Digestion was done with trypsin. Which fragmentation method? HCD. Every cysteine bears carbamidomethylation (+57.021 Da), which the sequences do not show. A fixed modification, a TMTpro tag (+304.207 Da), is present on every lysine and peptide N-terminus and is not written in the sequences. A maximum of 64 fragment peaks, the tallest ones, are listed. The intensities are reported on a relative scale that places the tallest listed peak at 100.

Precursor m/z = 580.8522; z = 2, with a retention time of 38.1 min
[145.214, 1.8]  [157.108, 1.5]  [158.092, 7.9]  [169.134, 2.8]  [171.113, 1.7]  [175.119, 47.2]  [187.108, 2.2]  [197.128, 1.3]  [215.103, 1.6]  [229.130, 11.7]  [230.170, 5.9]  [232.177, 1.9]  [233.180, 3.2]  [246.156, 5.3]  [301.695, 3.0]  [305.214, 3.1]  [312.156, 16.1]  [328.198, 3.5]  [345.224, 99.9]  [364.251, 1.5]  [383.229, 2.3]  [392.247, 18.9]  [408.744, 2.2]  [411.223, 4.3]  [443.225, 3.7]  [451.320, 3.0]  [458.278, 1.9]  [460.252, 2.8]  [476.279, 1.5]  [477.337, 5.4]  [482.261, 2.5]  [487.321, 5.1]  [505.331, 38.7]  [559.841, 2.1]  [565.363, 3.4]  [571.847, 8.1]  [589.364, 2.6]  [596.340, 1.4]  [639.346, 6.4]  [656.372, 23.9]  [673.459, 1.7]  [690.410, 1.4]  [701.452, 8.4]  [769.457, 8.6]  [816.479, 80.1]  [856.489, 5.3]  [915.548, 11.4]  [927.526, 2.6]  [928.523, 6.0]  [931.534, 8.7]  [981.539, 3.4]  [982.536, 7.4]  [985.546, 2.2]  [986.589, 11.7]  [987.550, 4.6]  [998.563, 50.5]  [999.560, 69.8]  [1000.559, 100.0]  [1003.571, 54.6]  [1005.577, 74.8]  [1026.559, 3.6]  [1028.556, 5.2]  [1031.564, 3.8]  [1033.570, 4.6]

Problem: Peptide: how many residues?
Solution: It has 8 residues.

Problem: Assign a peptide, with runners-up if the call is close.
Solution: SIPVDVAR
P(correct): 99%

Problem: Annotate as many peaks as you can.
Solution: y3 (345.22), b5 (816.48), y1 (175.12), b2 (505.33), y6 (656.37), b1 (392.25), internal PVD (312.16), b7 (986.59), y2-NH3 (229.13), b6 (915.55), y7 (769.46), b4 (701.45), precursor-H2O 2+ (571.85), y1-NH3 (158.09), y6-NH3 (639.35), a2 (477.34), y2 (246.16), b2-H2O (487.32), internal PVDV (411.22), y4-NH3 (443.23), y3-NH3 (328.20), whole tag (305.21), internal PV-CO (169.13), y4 (460.25), internal PVDVA (482.26), internal VD-CO (187.11), a4 (673.46), internal VA (171.11), internal VD (215.10), y1-H2O (157.11), a1 (364.25), internal PV (197.13)

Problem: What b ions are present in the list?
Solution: b1, b2, b4, b5, b6 and b7.